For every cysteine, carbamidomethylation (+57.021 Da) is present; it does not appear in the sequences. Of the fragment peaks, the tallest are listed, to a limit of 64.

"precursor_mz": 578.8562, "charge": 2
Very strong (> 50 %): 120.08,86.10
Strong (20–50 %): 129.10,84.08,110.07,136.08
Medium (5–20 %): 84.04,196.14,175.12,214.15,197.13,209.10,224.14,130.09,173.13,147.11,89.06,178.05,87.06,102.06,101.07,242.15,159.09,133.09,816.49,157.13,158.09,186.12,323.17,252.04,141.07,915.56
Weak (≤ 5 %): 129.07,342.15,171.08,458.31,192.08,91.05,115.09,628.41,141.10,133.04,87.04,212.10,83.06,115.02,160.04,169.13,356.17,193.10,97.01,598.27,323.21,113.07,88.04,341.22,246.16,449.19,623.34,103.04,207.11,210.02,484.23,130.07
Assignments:
y1+ 175.12
y4+ 458.31
y6+ 628.41
y8+ 816.49
y9+ 915.56
b2+ 242.15
b3+ 341.22
y1-NH3+ 158.09
b2-H2O+ 224.14
b3-H2O+ 323.21
a1+ 101.07
a2+ 214.15
immonium Q-NH3 84.04
immonium L/I 86.10
Peptide: QLVSTGLGLLR (confidence 0.99)
PTMs: none
Intensity explained: 28%
Residues the ladder does not order: Q1-L2, S4-T5, G6-L7, G8-L10

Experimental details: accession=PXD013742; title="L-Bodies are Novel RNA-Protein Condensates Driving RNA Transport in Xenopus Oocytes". Source species: Xenopus laevis. The sample: material: oocyte lysate, cross-linked, size-exclusion void-volume fractions; time: stage II oocyte. Proteins were proteolysed with trypsin. Instrument | Q Exactive.